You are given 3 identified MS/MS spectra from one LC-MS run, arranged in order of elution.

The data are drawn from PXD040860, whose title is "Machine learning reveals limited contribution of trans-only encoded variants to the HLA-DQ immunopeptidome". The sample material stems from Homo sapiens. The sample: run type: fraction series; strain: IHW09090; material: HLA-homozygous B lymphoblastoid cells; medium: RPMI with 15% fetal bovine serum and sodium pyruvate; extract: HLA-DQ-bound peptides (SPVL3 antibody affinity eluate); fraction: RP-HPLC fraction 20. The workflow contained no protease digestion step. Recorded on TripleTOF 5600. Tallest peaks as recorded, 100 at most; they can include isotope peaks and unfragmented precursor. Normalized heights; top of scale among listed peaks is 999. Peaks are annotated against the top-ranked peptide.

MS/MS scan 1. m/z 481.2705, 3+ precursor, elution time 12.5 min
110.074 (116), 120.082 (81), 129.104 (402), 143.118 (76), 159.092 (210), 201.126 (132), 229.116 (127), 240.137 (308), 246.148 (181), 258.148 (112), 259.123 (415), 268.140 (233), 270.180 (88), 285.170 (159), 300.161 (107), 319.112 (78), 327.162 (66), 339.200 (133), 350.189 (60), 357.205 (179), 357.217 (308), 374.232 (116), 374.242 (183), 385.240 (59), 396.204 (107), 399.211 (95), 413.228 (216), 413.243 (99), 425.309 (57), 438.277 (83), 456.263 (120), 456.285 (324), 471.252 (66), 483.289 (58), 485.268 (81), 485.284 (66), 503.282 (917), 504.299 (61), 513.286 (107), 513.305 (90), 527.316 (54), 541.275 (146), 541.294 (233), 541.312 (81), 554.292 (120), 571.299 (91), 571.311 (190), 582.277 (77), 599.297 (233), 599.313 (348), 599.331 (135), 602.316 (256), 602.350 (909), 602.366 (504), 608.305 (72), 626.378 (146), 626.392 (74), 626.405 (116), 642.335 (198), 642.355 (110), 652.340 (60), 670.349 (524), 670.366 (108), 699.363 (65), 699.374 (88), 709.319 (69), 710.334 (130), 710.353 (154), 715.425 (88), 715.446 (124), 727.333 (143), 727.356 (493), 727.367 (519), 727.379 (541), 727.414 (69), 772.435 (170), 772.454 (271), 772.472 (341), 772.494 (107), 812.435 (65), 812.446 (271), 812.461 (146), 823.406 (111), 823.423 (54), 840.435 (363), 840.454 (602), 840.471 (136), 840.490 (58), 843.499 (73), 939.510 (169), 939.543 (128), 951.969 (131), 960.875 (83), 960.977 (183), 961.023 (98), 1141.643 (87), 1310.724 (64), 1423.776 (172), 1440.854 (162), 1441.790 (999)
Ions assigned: precursor 1441.790, y4 503.282, y5 602.350, b7 840.454, b5 670.349, b6 727.367, int(VEKV) 456.285, y3-NH3 357.217, y7 772.454, b2-NH3 268.140, b4 599.297, b3 413.228, imm(W) 159.092, a4 571.311, y3 374.242, y2 246.148, b8 939.510, b2 285.170, a7 812.461, b6-NH3 710.334, y2-NH3 229.116, a5 642.355, b3-NH3 396.204, b4(2+) 300.161, y8-H2O(2+) 413.243, y6 715.425, a6 699.374, y4-H2O 485.268, b4-NH3 582.277, y8 843.499, b5-NH3(2+) 327.162, int(RQW) 471.252, b5-H2O 652.340, a3 385.240, b7-NH3 823.423
Candidate: QRQWAGLVEKVQ 99%
Modifications: none

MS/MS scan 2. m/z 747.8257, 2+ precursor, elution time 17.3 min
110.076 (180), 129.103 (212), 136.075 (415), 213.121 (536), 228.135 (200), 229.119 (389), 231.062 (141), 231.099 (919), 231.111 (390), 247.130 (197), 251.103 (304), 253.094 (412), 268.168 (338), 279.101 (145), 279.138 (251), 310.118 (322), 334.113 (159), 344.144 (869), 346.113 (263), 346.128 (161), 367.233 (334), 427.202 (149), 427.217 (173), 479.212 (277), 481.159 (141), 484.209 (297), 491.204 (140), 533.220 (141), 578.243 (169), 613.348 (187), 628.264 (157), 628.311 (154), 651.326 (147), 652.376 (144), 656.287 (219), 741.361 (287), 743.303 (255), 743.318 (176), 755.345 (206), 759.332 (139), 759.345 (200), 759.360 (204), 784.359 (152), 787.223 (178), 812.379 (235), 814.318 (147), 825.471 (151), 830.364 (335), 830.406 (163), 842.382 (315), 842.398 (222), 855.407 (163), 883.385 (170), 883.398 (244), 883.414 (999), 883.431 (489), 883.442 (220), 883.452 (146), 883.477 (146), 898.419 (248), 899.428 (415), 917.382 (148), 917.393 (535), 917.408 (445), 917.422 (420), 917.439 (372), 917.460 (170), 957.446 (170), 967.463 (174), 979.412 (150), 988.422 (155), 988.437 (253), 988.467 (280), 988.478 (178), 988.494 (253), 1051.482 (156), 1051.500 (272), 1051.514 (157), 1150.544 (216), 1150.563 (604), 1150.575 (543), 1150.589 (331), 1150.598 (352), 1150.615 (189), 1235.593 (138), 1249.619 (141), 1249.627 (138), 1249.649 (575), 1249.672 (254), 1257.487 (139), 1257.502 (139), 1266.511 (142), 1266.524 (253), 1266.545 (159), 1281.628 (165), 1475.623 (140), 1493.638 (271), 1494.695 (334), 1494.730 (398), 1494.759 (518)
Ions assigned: b3 344.144, y9 917.408, imm(Y) 136.075, b2 229.119, y8 830.364, y5 484.209, y10 988.437, y8-H2O 812.379, y7 759.345, b8 883.385, b5 578.243, y12 1266.545, y4 427.202
Candidate: LDDYASAFQGHDVG 99%
Modifications: none

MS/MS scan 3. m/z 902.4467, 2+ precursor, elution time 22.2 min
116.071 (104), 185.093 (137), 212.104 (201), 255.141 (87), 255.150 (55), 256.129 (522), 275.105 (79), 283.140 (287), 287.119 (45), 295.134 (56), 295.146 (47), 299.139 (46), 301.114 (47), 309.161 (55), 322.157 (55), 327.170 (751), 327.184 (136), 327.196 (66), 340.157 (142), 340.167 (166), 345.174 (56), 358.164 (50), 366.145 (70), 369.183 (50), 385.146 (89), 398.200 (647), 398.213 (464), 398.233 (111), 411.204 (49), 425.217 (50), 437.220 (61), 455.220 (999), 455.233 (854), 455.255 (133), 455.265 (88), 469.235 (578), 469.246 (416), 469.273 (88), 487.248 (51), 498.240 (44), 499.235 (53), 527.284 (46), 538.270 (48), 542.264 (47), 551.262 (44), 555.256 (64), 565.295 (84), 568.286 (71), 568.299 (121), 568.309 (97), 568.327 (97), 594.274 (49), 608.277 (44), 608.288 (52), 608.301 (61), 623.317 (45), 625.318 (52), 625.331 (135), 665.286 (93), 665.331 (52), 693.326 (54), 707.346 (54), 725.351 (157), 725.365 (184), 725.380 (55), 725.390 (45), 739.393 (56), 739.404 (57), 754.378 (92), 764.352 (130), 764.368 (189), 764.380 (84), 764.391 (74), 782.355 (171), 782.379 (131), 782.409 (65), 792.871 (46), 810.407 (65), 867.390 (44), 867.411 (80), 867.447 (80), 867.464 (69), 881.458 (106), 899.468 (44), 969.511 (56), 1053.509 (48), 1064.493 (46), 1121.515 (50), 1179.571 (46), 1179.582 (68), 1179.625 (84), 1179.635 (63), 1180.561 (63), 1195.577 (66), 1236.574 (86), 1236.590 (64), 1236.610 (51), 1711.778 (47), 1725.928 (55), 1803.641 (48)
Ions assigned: y6 455.220, b4 327.170, b5 398.200, b3 256.129, b6 469.246, y4-H2O 283.140, int(GPG) 212.104, b2 185.093, b8 625.331, y1 116.071, b7 568.309, y17 1236.590, b4-H2O 309.161, y15-H2O 1064.493, b16 1179.571
Candidate: (ac)-AAAAAAVGPGAGGAGSAVPGGAGP 90%
Modifications: acetylation on the N-terminus